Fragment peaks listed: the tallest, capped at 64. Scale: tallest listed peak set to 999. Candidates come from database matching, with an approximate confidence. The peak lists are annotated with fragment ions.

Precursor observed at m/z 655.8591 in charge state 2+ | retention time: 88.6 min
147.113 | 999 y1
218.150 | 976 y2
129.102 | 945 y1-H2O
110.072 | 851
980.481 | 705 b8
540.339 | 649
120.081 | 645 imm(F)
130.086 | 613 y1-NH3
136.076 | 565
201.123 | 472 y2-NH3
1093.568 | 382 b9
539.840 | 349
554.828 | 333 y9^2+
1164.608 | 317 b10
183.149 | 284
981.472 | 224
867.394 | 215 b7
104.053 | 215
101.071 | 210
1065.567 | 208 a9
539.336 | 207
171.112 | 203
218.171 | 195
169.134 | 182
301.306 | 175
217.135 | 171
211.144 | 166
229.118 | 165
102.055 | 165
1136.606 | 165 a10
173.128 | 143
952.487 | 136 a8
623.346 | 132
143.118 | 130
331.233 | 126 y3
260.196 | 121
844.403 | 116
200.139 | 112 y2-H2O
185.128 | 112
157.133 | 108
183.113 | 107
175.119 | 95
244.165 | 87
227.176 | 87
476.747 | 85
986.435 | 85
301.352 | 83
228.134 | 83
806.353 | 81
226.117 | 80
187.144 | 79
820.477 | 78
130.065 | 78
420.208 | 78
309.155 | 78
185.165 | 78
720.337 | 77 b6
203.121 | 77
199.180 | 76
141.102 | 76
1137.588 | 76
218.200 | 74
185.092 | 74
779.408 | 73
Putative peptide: SDVFRDFLLAK - 99%
Modifications: none; Elemental formula: C61H95N15O17; Matched intensity: 49%; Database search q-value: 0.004; Protein match: Signal-induced proliferation-associated 1-like protein 3 (Sipa1l3, G3X9J0); Measured neutral mass: 1309.704 Da; Stretches of unproven order: S1-D2, V3-D6

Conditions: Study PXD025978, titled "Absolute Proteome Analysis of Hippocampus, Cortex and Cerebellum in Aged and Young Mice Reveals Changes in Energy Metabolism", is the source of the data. The sample was taken from Mus musculus. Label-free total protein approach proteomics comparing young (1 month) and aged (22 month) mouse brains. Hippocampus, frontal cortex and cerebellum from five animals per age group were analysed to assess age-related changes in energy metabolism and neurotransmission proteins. Enzyme used for proteolysis: trypsin. Tandem mass spectra were obtained on Q Exactive HF by means of HCD fragmentation.